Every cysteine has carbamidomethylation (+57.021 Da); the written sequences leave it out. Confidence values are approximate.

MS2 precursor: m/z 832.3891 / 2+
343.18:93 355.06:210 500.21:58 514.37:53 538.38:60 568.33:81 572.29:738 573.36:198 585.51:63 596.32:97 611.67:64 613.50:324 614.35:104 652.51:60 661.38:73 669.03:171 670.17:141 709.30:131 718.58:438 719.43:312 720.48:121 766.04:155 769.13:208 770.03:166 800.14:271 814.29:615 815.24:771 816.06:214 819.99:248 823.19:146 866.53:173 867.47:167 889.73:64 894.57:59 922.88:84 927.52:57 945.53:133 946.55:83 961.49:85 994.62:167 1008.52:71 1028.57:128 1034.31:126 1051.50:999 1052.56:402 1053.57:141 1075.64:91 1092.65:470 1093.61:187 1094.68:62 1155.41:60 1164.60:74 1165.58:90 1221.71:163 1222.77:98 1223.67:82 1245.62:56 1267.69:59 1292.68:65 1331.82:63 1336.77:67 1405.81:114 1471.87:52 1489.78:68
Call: DIVN[+0.9840]GIGQM[+15.9949]FPDNAR
Match confidence: 95%
Modifications: deamidation on N4 and oxidation on M9 | Monoisotopic mass: 1662.7672 Da | Precursor error: -2.1 ppm | Backbone bonds with an ion: 10 of 14 | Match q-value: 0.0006 | Precursor neutral mass: 1662.764 Da | Residues whose order the peaks leave open: D1-I2, P11-A14
Fragment assignments:
m/z 500.21: b5+
m/z 572.29: y5+
m/z 573.36: y5+ isotope
m/z 585.51: a6+
m/z 596.32: b6-NH3+
m/z 611.67: y11++
m/z 613.50: b6+
m/z 614.35: b6+ isotope
m/z 652.51: b7-H2O+
m/z 669.03: y12++
m/z 718.58: y13++
m/z 866.53: y7+
m/z 927.52: b9-H2O+
m/z 945.53: b9+
m/z 946.55: b9+ isotope
m/z 994.62: y8+
m/z 1051.50: y9+
m/z 1052.56: y9+ isotope
m/z 1075.64: b10-NH3+
m/z 1092.65: b10+
m/z 1093.61: b10+ isotope
m/z 1164.60: y10+
m/z 1221.71: y11+
m/z 1222.77: y11+ isotope
m/z 1336.77: y12+
m/z 1471.87: b14-H2O+
m/z 1489.78: b14+

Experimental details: Derived from Populus tremula x Populus alba. Conditions of this sample: strain: INRA 717-1B4; material: leaf; extract: chitin bead affinity pull-down, SDS-PAGE gel slice in-gel tryptic digest. Protease for the digest: trypsin. The measurements were made on LTQ Orbitrap Velos. Fragment masses are of low resolution, good to about 0.5 m/z.